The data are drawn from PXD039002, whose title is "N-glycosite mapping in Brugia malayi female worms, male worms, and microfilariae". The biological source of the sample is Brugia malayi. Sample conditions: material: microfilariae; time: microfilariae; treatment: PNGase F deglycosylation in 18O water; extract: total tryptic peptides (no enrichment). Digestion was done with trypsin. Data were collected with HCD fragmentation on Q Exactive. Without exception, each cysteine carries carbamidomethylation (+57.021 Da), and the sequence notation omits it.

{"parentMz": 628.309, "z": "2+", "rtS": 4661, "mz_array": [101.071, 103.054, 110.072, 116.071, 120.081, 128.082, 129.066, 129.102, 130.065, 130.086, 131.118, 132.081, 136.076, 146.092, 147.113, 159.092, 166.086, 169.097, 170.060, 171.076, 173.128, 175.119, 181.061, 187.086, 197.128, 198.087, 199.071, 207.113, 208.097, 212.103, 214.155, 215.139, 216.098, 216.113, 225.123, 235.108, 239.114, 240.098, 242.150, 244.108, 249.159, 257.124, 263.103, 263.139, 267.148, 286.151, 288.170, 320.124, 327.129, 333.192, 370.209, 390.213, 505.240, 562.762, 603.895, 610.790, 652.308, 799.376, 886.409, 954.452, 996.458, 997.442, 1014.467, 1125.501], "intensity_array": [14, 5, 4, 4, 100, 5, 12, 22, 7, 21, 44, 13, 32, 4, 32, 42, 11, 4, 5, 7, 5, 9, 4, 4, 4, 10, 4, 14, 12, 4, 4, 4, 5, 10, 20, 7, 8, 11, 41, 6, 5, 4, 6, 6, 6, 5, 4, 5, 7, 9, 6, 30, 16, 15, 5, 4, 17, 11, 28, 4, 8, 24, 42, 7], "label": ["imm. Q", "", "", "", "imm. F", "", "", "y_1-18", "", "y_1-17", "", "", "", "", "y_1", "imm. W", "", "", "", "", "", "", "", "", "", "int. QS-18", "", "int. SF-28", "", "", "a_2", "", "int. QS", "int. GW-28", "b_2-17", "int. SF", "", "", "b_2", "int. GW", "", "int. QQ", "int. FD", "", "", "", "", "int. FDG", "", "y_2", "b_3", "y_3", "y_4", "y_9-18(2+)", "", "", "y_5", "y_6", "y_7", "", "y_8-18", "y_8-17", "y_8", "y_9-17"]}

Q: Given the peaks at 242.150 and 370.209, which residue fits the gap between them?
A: gap=128.059; residue=glutamine (Q); residue mass=128.059

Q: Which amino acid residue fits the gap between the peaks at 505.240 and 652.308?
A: Subtraction gives 147.068, which matches the residue mass of phenylalanine (F) (147.068).

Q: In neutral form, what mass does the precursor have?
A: From (m/z − 1.00728) × 2 we get 1254.603 Da.

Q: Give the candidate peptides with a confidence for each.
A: IQQSFFDGWK [99%]

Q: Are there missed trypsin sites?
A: The peptide contains none.

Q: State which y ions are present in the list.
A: y1, y2, y3, y4, y5, y6, y7 and y8.

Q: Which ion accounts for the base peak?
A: The m/z 120.081 peak is imm. F, meaning the immonium ion of phenylalanine.

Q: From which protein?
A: BMA-UNC-84 (Bma-unc-84, A0A0K0JE69), residues 544 to 553.